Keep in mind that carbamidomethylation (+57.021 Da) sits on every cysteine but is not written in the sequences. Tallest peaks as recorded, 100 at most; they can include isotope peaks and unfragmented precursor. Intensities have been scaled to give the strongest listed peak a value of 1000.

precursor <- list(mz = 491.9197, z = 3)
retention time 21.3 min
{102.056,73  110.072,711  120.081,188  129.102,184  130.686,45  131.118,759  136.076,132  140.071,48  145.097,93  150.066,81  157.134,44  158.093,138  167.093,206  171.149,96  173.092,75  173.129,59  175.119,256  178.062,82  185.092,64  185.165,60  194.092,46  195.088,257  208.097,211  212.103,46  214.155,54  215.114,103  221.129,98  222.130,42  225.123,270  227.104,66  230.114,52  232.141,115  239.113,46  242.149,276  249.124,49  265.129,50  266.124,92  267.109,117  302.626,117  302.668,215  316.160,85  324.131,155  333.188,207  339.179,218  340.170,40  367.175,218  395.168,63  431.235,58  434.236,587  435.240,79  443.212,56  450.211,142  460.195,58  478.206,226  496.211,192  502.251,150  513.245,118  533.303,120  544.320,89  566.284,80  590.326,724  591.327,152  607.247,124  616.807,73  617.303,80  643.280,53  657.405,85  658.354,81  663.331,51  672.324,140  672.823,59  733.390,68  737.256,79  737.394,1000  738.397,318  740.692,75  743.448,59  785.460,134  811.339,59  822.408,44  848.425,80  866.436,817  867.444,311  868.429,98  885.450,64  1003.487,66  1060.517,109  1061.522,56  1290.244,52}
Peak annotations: 175.119 = y1 +R, 232.141 = y2 +G, 333.188 = y3 +T, 434.236 = y4 +T, 533.303 = y5 +V, 590.326 = y6 +G, 737.394 = y7 +F, 866.436 = y8 +E, 1003.487 = y9 +H, 502.251 = y9^2+, 1060.517 = y10 +G, 566.284 = y11^2+ +A, 616.807 = y12^2+ +T, 242.149 = b2 +LQ, 158.093 = y1-NH3, 215.114 = y2-NH3, 316.160 = y3-NH3, 848.425 = y8-H2O, 672.324 = y13-NH3^2+, 225.123 = b2-NH3, 214.155 = a2, 145.097 = int TA-CO, 167.093 = int GH-CO, 173.092 = int TA, 195.088 = int GH, 212.103 = int QT-H2O, 230.114 = int QT, 239.113 = int HE-CO, 266.124 = int AGH, 267.109 = int HE, 324.131 = int GHE, 367.175 = int TAGH, 395.168 = int AGHE, 102.056 = Imm-E, 110.072 = Imm-H, 120.081 = Imm-F, 435.240 = y4 M+1, 591.327 = y6 M+1, 617.303 = y12^2+ M+1, 672.823 = y13-NH3^2+ M+1, 738.397 = y7 M+1, 867.444 = y8 M+1, 1061.522 = y10 M+1
Proposed sequence: LQTAGHEFGVTTGR
How sure: near certain, 99%
Alternatives: none
Elemental formula: C63H100N20O21
Calculated monoisotopic mass: 1472.7372 Da
Mass error: +0.1 ppm
Share of listed intensity explained: 65%
Backbone bonds with an ion: 12 of 13
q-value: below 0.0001
Taxon: Echinococcus multilocularis
Precursor neutral mass: 1472.737 Da

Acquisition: The sample material stems from Echinococcus multilocularis. Sample details: material: metacestode vesicle tissue; method: nanoLC C18, Q Exactive, data-dependent label-free. Protease: trypsin. Fragmentation by HCD.